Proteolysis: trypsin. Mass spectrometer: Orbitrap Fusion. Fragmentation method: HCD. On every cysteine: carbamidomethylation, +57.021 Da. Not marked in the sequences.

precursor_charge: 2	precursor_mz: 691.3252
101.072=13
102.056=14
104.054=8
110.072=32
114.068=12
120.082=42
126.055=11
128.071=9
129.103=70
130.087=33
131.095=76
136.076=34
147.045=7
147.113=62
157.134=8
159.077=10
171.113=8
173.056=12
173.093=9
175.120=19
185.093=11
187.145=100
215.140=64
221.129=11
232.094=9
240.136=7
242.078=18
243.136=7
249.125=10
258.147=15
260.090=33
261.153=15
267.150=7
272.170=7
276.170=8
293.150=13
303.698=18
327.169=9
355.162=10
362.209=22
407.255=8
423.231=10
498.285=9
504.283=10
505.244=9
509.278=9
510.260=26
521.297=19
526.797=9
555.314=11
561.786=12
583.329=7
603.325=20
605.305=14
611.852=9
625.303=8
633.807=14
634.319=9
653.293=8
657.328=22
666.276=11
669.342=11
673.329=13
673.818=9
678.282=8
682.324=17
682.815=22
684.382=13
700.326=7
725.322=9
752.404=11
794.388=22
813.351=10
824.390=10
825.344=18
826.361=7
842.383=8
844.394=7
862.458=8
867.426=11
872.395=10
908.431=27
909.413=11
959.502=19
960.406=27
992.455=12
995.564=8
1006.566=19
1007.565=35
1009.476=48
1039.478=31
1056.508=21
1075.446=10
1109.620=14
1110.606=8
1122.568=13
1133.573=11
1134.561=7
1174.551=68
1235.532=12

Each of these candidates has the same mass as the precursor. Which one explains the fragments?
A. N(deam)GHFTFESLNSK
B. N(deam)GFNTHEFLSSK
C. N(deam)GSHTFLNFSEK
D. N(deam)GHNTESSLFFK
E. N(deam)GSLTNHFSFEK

Candidate E: N(deam)GSLTNHFSFEK.

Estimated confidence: 99%
Interpreted peaks:
ion	m/z
imm(E)	102.056
imm(H)	110.072
imm(F)	120.082
y1-H2O	129.103
y1-NH3	130.087
y1	147.113
b2	173.056
a3	232.094
b3-H2O	242.078
y2-H2O	258.147
b3	260.090
b4-H2O	355.162
y3	423.231
y8(2+)	505.244
y4	510.260
y9(2+)	561.786
y10(2+)	605.305
y11-NH3(2+)	625.303
y11(2+)	633.807
y5	657.328
p-H2O(2+)	682.324
p-NH3(2+)	682.815
b7	725.322
y6	794.388
a8	844.394
b8	872.395
y7	908.431
y8-NH3	992.455
y8	1009.476
y9	1122.568
b11	1235.532